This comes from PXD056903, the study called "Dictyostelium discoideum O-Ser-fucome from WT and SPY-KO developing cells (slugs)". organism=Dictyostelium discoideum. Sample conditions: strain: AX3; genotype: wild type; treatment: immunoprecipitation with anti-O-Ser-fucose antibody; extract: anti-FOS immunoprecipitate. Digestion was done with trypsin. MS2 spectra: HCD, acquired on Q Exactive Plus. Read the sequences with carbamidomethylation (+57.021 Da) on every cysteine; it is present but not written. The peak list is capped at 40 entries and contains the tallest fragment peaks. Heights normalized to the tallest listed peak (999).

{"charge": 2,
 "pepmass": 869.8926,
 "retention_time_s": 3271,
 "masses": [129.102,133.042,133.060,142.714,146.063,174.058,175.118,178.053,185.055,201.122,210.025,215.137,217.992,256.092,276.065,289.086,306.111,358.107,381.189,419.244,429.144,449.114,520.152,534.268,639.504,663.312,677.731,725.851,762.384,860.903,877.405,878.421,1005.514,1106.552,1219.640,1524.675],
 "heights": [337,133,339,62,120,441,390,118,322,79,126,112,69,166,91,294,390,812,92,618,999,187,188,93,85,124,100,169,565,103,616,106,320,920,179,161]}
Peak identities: 133.04 (C(cam) immonium), 146.06 (a1), 174.06 (b1), 175.12 (y1), 215.14 (int IT), 276.07 (int DC), 289.09 (b2), 419.24 (y3), 449.11 (b3), 520.15 (b4), 534.27 (y4), 663.31 (y5), 725.85 (y12^2+), 762.38 (y6), 860.90 (parent-18^2+), 877.41 (y7), 1005.51 (y8), 1106.55 (y9), 1219.64 (y10)
Proposed sequence: [+42.0106]-MDCAITKDVEDMLR 0.99
Mods: acetylation on the N-terminus
Molecular formula: C70H119N19O26S3
Monoisotopic mass: 1737.7736 Da
Explained intensity: 56%
Source protein: Calcium-binding protein A (cbpA, P42529)
Protein's organism: Dictyostelium discoideum
Precursor neutral mass: 1737.771 Da
Order not shown by the fragments: M12-L13